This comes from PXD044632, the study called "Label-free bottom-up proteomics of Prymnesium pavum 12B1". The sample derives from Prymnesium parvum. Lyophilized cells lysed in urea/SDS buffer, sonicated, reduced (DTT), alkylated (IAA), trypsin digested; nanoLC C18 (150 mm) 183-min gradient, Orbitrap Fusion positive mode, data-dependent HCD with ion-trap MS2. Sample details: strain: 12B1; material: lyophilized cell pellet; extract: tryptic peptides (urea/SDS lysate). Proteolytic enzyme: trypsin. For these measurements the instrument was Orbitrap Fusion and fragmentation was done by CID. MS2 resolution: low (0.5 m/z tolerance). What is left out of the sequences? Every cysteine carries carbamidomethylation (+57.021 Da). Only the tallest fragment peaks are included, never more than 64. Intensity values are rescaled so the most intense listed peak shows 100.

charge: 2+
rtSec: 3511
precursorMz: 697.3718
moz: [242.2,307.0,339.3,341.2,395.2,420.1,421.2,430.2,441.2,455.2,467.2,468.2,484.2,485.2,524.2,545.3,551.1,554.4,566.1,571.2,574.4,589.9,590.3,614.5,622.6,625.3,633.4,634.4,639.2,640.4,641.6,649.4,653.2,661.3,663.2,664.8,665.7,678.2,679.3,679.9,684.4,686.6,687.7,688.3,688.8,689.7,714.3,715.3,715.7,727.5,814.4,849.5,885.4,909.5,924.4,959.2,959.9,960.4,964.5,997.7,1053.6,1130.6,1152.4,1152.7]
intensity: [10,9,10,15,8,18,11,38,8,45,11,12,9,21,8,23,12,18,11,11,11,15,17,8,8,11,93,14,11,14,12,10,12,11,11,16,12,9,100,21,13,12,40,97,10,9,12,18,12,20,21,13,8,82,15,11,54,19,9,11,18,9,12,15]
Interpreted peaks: 430.2 is y4, 545.3 is y5, 715.3 is y7, 909.5 is y9, 455.2 is y9^2, 1053.6 is y11, 1152.7 is y12, 633.4 is y13^2, 242.2 is b2, 341.2 is b3, 485.2 is b5, 679.3 is b7, 849.5 is b9, 964.5 is b10, 467.2 is b5-18, 468.2 is b5-17, 661.3 is b7-18, 554.4 is a6, 688.3 is precursor-18^2
Leading candidate: QLVGSPPAVDPASR
Probability: 0.99
Other contenders: -
Chemical formula: C60H100N18O20 | Mass error: -5.1 ppm | Share of listed intensity explained: 51% | Bond coverage: 7 of 13 | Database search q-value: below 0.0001 | Protein's organism: Prymnesium parvum | Neutral mass: 1392.729 Da | Stretches of unproven order: G4-S5, A8-V9, P11-R14